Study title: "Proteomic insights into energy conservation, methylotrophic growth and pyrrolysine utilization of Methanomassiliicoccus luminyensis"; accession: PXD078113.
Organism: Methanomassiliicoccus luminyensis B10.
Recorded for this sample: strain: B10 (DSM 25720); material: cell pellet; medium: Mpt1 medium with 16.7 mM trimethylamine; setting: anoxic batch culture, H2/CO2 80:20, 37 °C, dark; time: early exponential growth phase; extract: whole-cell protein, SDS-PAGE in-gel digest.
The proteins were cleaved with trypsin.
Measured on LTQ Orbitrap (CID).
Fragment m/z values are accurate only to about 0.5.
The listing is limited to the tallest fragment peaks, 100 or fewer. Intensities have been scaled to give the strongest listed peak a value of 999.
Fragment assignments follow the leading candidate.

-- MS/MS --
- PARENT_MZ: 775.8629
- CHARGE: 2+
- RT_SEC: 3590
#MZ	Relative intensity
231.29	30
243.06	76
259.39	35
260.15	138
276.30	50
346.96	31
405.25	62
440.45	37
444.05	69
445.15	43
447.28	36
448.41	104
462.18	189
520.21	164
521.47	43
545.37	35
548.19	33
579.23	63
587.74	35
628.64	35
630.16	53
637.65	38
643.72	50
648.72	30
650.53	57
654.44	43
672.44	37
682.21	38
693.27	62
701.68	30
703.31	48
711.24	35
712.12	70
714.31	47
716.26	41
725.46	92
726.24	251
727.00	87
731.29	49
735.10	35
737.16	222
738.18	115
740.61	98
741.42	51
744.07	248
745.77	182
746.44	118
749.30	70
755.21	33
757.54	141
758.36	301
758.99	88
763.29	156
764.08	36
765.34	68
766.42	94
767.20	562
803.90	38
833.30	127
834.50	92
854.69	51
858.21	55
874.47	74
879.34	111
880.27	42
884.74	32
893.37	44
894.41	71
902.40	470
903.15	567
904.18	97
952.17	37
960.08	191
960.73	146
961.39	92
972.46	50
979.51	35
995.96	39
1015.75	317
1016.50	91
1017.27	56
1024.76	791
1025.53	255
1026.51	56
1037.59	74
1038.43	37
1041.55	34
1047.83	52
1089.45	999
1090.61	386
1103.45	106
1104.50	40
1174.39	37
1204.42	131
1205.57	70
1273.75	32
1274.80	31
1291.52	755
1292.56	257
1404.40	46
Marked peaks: 448.41 [y_4], 579.23 [y_5], 765.34 [y_7], 879.34 [y_8], 1089.45 [y_10], 1204.42 [y_11], 346.96 [b_3], 462.18 [b_4], 672.44 [b_6], 972.46 [b_9], 1103.45 [b_10], 444.05 [b_4-H2O], 260.15 [y_2 or b_2], 1291.52 [y_12 or b_12], 767.20 [parent-H2O^2+], 880.27 [y_8 isotope], 1090.61 [y_10 isotope], 1104.50 [b_10 isotope], 1205.57 [y_11 isotope]
Best match: MQSDPLNDAMSTIK
Posterior probability: 0.99
Mods: none
Theoretical neutral mass: 1549.7116 Da
Matched intensity: 32%
From protein: Small ribosomal subunit protein uS8 (rps8p, R9T5J3)
Position in protein: 1-14
Observed mass: 1549.711 Da
Order not fixed by the main ion series: M1-S3, P5-L6, D8-A9, S11-K14